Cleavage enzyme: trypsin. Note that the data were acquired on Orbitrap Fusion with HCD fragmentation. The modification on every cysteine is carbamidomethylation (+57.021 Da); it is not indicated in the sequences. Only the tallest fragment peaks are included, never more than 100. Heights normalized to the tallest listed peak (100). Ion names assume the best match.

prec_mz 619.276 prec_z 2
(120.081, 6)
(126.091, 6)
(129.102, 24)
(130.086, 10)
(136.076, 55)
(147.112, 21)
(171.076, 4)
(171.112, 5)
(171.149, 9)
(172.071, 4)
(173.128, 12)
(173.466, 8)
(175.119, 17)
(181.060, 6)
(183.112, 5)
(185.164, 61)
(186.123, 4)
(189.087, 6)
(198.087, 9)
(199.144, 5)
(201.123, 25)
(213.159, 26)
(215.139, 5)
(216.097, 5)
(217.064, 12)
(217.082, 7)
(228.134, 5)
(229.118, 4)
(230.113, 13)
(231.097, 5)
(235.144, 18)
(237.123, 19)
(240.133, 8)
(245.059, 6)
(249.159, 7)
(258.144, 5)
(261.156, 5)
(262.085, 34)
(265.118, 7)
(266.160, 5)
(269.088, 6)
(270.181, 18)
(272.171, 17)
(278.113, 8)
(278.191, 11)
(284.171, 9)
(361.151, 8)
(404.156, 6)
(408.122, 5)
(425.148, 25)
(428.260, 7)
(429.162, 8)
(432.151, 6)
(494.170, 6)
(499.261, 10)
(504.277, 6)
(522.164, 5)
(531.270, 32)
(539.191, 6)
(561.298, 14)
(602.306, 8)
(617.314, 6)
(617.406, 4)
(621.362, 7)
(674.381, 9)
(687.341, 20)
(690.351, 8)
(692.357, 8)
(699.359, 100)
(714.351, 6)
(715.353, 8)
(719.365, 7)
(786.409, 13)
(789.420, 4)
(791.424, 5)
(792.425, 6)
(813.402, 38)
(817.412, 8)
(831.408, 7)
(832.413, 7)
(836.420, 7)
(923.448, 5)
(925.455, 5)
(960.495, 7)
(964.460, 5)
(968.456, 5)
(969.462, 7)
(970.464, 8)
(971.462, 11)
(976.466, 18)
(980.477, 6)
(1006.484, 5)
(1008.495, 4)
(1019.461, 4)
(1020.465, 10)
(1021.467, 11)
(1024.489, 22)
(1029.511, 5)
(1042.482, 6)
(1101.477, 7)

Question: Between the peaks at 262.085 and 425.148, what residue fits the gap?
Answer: Observed difference: 163.063. Matching residue: tyrosine (Y). Residue mass: 163.063.

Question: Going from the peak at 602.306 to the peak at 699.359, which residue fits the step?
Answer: Peak-to-peak difference 97.053; matches proline (P), residue mass 97.053.

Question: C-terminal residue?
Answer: Arginine (R)

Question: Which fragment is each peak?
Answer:
175.119 y1
531.270 y4
602.306 y5
699.359 y6
813.402 y7
976.466 y8
262.085 b2
425.148 b3
539.191 b4
198.087 b2-CH4SO
245.059 b2-NH3
361.151 b3-CH4SO
408.122 b3-NH3
522.164 b4-NH3
136.076 immonium Y

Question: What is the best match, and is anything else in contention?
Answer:
- M[+15.9949]NYNPAPQMR (prob. 99%)

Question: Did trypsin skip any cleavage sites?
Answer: The peptide contains none.

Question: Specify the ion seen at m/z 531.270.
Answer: m/z 531.270 is y4: the last 4 residues (PQMR), charge 1+.